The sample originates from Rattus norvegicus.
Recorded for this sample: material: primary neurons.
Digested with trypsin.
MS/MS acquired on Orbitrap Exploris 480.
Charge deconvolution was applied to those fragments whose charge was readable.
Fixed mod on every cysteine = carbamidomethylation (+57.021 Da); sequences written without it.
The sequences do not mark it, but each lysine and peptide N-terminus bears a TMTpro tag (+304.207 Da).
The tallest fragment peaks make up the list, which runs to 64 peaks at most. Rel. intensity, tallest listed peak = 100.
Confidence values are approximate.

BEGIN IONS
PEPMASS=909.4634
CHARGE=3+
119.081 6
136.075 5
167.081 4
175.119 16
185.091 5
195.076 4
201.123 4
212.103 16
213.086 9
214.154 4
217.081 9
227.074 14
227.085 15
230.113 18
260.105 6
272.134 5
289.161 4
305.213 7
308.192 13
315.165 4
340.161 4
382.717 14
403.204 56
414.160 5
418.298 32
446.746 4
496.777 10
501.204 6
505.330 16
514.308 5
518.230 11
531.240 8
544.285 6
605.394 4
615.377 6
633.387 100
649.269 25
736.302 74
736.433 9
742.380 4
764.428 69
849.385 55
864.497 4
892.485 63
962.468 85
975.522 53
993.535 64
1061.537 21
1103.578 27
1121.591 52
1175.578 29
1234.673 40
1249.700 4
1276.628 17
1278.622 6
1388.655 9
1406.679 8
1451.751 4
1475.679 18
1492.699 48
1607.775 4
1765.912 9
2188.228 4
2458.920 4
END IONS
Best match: LSQMQTQISETNVILSMDNNR [99%]
Molecular formula: C106[13C]7H193N31[15N]2O40S2
Intensity explained: 85%
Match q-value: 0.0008
Protein match: Keratin, type II cytoskeletal 1 (KRT1, P04264)
Neutral mass: 2725.368 Da
Cleavage: one end was not made by the enzyme
Marked peaks: 175.119 y1+ | 201.123 int(IS) | 212.103 int(QT-H2O) | 217.081 int(SE) | 230.113 int(QT) | 260.105 int(QM) | 272.134 y2-NH3+ | 289.161 y2+ | 305.213 tag ion | 315.165 int(TNV) | 403.204 y3+ | 418.298 b1+ | 501.204 y4-NH3+ | 505.330 b2+ | 518.230 y4+ | 605.394 a3+ | 615.377 b3-H2O+ | 633.387 b3+ | 649.269 y5+ | 736.302 y6+ | 736.433 a4+ | 764.428 b4+ | 849.385 y7+ | 892.485 b5+ | 962.468 y8+ | 975.522 b6-H2O+ | 993.535 b6+ | 1061.537 y9+ | 1103.578 b7-H2O+ | 1121.591 b7+ | 1175.578 y10+ | 1234.673 b8+ | 1276.628 y11+ | 1388.655 y12-NH3+ | 1475.679 y13-NH3+ | 1492.699 y13+